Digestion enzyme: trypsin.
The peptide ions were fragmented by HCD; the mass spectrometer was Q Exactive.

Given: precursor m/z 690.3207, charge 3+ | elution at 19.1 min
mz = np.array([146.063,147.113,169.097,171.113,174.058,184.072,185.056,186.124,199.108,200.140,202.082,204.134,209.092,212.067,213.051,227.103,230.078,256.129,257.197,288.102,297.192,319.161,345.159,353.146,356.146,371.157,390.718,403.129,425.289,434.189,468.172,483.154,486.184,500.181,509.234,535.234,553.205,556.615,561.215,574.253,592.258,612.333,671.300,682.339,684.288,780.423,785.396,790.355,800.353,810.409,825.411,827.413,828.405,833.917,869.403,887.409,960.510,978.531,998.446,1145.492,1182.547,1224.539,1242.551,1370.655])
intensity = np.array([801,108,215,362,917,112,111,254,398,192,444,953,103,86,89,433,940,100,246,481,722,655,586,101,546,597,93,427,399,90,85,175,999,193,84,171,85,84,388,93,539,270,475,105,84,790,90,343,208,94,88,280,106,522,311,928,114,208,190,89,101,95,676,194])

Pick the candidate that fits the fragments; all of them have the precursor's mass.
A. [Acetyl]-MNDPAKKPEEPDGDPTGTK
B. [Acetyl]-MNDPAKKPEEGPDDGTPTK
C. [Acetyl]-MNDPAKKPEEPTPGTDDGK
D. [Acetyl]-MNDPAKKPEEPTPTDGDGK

Candidate C.

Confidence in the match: high
Fragment matches:
  147.113 y1
  204.134 y2
  319.161 y3
  434.189 y4
  535.234 y5
  592.258 y6
  345.159 y7++
  790.355 y8
  887.409 y9
  1145.492 y11
  1242.551 y12
  1370.655 y13
  785.396 y15++
  833.917 y16++
  174.058 b1
  288.102 b2
  403.129 b3
  500.181 b4
  827.413 b7
  1182.547 b10
  186.124 y2-H2O
  574.253 y6-H2O
  671.300 y7-H2O
  869.403 y9-H2O
  998.446 y10-H2O
  1224.539 y12-H2O
  825.411 y16-NH3++
  483.154 b4-NH3
  553.205 b5-H2O
  146.063 a1
  169.097 internal PA
  171.113 internal PT-CO
  199.108 internal PT
  200.140 internal AK
  202.082 internal ND-CO
  209.092 internal PE-H2O
  227.103 internal PE
  230.078 internal ND
  256.129 internal TPG
  257.197 internal KK
  297.192 internal PAK
  356.146 internal PEE
  371.157 internal PGTD
  425.289 internal PAKK
  486.184 internal PGTDD